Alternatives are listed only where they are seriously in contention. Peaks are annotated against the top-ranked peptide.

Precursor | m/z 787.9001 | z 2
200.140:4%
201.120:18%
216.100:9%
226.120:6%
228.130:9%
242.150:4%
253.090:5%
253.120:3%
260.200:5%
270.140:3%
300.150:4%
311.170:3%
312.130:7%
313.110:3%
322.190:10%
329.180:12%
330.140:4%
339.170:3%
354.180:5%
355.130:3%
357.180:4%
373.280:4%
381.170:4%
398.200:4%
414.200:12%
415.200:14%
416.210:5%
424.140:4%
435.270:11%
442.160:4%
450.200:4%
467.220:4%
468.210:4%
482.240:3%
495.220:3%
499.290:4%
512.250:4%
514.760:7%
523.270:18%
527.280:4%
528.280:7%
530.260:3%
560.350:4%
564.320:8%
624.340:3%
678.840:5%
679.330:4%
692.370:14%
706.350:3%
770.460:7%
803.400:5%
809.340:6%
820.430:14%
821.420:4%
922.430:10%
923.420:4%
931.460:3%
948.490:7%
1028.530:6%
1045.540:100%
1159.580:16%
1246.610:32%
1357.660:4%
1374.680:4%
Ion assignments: 322.190 [y2 +FR], 435.270 [y3 +L], 564.320 [y4 +E], 692.370 [y5 +Q], 820.430 [y6 +Q], 948.490 [y7 +Q], 1045.540 [y8 +P], 523.270 [y8++], 1159.580 [y9 +N], 1246.610 [y10 +S], 1374.680 [y11 +Q], 201.120 [b2 +SL], 329.180 [b3 +Q], 416.210 [b4 +S], 530.260 [b5 +N], 803.400 [y6-NH3], 931.460 [y7-NH3], 1028.530 [y8-NH3], 514.760 [y8-NH3++], 1357.660 [y11-NH3], 678.840 [y11-H2O++], 679.330 [y11-NH3++], 311.170 [b3-H2O], 398.200 [b4-H2O], 512.250 [b5-H2O], 226.120 [internal PQ], 242.150 [internal LQ], 312.130 [internal QSN-H2O], 330.140 [internal QSN]
Candidates, best first:
- SLQSNPQQQELFR 0.99
Molecular formula: C67H107N21O23
Calculated mass: 1573.7849 Da
Precursor error: +0.5 ppm
Matched intensity: 66%
Bond coverage: 10 of 12
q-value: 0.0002
Protein's organism: Rattus norvegicus
Precursor neutral mass: 1573.786 Da
Cleavage: one end was not made by the enzyme

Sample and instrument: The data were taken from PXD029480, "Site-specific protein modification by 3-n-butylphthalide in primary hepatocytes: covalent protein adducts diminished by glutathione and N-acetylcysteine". This one is from Rattus norvegicus. The enzyme used for digestion was trypsin. Instrument of acquisition: Q Exactive HF-X.